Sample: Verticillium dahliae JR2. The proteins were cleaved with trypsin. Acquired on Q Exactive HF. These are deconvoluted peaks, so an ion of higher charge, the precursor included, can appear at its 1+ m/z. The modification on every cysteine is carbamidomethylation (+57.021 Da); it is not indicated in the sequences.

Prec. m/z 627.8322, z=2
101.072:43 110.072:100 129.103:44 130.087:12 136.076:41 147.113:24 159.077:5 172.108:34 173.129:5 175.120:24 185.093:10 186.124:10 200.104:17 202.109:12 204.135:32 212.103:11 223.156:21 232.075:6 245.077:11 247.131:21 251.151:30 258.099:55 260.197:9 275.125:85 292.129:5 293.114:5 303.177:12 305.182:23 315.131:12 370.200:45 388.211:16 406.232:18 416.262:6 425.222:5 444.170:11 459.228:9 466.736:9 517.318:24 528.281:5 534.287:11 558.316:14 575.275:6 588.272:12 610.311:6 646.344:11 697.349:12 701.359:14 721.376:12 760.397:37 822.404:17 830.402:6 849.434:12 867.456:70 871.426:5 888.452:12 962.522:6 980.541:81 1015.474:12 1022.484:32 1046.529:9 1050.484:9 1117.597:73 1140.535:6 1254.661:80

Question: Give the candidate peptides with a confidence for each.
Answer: HHLGLYQTTGK
Match probability: 99%

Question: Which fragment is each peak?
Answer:
- y1, 147.113
- y2, 204.135
- y3, 305.182
- y4, 406.232
- y5, 534.287
- y6, 697.349
- y8, 867.456
- y9, 980.541
- y10, 1117.597
- b2, 275.125
- b3, 388.211
- b5, 558.316
- b6, 721.376
- b7, 849.434
- b7^2, 425.222
- y1-18, 129.103
- y1-17, 130.087
- y2-18, 186.124
- y9-18, 962.522
- b3-18, 370.200
- b8-18^2, 466.736
- a2, 247.131
- precursor, 1254.661
- int TG, 159.077
- int HL-28, 223.156
- int HL, 251.151
- int YQ, 292.129
- Imm-Q, 101.072
- Imm-H, 110.072
- Imm-Y, 136.076